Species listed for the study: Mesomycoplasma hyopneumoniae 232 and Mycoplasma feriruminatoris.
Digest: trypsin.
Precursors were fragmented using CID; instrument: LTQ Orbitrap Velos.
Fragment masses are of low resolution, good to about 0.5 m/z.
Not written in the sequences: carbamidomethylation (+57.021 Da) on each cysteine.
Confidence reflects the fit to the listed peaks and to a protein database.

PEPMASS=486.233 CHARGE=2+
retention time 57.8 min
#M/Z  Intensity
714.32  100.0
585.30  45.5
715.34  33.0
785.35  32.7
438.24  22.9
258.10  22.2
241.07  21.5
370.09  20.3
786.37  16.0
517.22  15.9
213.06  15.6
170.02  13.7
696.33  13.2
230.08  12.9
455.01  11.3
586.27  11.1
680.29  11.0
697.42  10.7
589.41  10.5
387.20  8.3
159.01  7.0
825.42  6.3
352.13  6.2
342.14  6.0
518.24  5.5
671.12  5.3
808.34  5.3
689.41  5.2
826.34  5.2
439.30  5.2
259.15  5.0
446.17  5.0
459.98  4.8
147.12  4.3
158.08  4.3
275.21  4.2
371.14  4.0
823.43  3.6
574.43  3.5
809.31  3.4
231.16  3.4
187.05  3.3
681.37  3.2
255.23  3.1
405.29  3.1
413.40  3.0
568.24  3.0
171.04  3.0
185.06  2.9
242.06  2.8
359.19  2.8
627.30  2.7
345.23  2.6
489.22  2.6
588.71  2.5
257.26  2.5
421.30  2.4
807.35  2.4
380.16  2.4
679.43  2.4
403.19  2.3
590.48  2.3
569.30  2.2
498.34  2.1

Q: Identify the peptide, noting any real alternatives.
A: WAEFYQK - near certain, 99%

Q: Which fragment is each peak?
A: 147.12 y(1) | 230.08 a(2) | 241.07 b(2)-NH3 | 258.10 b(2) | 275.21 y(2) | 359.19 a(3) | 387.20 b(3) | 421.30 y(3)-NH3 | 438.24 y(3) | 439.30 y(3) M+1 | 568.24 y(4)-NH3 | 585.30 y(4) | 586.27 y(4) M+1 | 696.33 y(5)-H2O | 714.32 y(5) | 715.34 y(5) M+1 | 785.35 y(6) | 786.37 y(6) M+1 | 807.35 b(6)-H2O | 808.34 b(6)-NH3 | 809.31 b(6)-NH3 M+1 | 825.42 b(6)

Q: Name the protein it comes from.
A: Trigger factor (tig, Q601G9, Mesomycoplasma hyopneumoniae), residues 24 to 30.

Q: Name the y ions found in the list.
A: y1, y2, y3, y4, y5 and y6.

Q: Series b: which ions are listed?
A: b2, b3 and b6.